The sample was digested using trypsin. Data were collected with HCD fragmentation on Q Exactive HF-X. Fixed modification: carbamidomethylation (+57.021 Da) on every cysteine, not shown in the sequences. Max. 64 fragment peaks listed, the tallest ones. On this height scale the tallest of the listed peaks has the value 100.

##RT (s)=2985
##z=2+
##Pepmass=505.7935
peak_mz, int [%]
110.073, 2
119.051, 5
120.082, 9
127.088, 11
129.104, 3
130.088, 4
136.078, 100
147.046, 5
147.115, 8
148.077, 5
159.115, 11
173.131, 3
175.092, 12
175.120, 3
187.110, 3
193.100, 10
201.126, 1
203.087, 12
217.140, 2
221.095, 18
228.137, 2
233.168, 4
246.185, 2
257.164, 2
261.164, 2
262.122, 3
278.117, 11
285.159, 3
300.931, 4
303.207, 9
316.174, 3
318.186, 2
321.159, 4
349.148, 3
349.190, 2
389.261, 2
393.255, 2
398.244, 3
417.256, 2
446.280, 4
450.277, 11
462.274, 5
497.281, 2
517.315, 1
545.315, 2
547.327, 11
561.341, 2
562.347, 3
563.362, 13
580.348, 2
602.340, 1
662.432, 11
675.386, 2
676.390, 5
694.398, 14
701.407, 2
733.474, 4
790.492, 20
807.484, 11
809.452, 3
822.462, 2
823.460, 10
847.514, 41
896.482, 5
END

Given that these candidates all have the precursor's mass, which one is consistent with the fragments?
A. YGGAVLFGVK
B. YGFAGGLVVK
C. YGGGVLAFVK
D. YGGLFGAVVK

A, namely YGGAVLFGVK. b and y ions matched in the spectrum: 11 for A, 5 for B, 8 for C and 7 for D.

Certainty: 99%
Fragment ions: y1 147.115, y2 246.185, y3 303.207, y4 450.277, y5 563.362, y6 662.432, y7 733.474, y8 790.492, y9 847.514, b2 221.095, b3 278.117, y1-H2O 129.104, y1-NH3 130.088, a2 193.100, precursor-NH3^2+ 497.281, GAV internal 228.137, LF-CO internal 233.168, LF internal 261.164, GGAV internal 285.159, LFG internal 318.186, VLFG internal 417.256, Imm-F 120.082, Imm-Y 136.078
Likely interfering peptide: SVFNVLSSR, charge 2, m/z 504.78; its peaks: y1 175.120, b2 187.110, y3 349.190, y4 462.274, y5 561.341, y6 675.386, y7 822.462